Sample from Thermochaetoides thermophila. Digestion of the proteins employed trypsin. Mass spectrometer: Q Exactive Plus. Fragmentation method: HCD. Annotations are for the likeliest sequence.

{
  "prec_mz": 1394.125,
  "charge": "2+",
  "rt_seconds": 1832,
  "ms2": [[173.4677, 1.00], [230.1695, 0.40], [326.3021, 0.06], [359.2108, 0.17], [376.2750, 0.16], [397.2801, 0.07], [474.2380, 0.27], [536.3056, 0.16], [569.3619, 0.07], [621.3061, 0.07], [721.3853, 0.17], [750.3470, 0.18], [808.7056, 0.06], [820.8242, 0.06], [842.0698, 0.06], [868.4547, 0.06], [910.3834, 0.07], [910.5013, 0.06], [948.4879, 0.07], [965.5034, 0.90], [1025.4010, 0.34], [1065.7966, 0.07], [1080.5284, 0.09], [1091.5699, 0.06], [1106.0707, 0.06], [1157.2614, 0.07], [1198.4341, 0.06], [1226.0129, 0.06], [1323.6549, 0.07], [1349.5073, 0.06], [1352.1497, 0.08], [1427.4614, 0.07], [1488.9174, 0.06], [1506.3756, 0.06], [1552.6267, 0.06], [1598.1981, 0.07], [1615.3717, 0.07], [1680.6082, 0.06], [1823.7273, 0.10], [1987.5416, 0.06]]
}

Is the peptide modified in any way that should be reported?
Affirmative: a TMT 6/10/11-plex tag on the N-terminus, carbamidomethylation on C5, carbamidomethylation on C17 and a TMT 6/10/11-plex tag on K18.

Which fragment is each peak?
{"tag ion": 230.1695, "b1": 359.2108, "y1": 376.2750, "b2": 474.2380, "y2": 536.3056, "b3": 621.3061, "y4": 721.3853, "b4": 750.3470, "y5": 868.4547, "b5": 910.3834, "y6-NH3": 948.4879, "y6": 965.5034, "b6": 1025.4010, "y7": 1080.5284}

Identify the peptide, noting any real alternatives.
[+229.1629]-EDFEC[+57.0215]DYNYELDPFGQC[+57.0215]K[+229.1629]
Reliability: fairly high, 90%

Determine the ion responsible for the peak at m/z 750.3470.
m/z: 750.3470 | Ion: b4 | Description: the first 4 residues (EDFE), charge 1+

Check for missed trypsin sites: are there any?
Missed sites: 0.

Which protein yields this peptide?
Vacuolar protein sorting/targeting protein 10 (CTHT_0009300, G0S0A2, Chaetomium thermophilum), residues 1299 to 1316.